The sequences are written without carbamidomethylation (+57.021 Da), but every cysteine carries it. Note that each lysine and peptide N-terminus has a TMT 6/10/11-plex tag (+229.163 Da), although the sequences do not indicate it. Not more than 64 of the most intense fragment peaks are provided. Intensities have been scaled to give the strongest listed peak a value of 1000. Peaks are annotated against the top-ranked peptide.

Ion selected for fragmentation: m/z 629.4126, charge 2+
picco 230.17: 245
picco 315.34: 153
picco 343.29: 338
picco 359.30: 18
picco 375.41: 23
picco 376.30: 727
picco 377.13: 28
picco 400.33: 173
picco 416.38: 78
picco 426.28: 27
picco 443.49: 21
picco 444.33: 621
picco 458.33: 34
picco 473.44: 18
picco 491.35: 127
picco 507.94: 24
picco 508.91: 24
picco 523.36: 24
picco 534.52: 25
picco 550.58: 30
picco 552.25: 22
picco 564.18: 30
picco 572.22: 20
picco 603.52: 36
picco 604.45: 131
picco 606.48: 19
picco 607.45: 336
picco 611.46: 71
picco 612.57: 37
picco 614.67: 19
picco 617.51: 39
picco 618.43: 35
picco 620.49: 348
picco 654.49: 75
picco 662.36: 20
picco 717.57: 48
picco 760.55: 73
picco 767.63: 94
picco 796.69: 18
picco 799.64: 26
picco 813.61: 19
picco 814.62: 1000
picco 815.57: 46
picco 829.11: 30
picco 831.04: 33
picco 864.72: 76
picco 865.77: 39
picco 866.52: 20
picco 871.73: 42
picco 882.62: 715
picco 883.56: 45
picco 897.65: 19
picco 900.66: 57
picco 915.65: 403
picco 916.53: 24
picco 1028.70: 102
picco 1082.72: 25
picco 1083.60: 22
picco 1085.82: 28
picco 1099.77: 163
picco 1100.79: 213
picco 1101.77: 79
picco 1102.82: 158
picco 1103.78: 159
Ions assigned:
y1 376.30
y2 491.35
y3 604.45
y4 717.57
y5 814.62
y6 915.65
y6(2+) 458.33
b1 343.29
b2 444.33
b4 654.49
b5 767.63
b6 882.62
y6-H2O 897.65
b2-H2O 426.28
b3-H2O 523.36
b6-H2O 864.72
a1 315.34
a2 416.38
precursor-H2O(2+) 620.49
y1+i 377.13
y5+i 815.57
b6-H2O+i 865.77
b6+i 883.56
y6+i 916.53
Peptide call: LTPLLDK
Posterior probability: 0.99
Formula: C53[13C]8H106N10[15N]2O15
Error: -0.3 ppm
Explained intensity: 67%
Organism: Homo sapiens
Observed mass: 1256.811 Da
Stretches of unproven order: none

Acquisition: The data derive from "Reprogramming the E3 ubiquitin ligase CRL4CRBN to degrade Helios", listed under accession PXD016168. Taxonomy: Homo sapiens. Sample conditions: run type: fraction series; strain: Jurkat; material: cells; health: T-cell acute lymphoblastic leukemia cell line; time: 4 hours; tmt channels: vehicle (DMSO) x3, ALV1 1 µM, ALV2 1 µM; fraction: 12. Digestion protease: trypsin. These are CID spectra acquired on Orbitrap Fusion Lumos. Fragment m/z values are accurate only to about 0.5.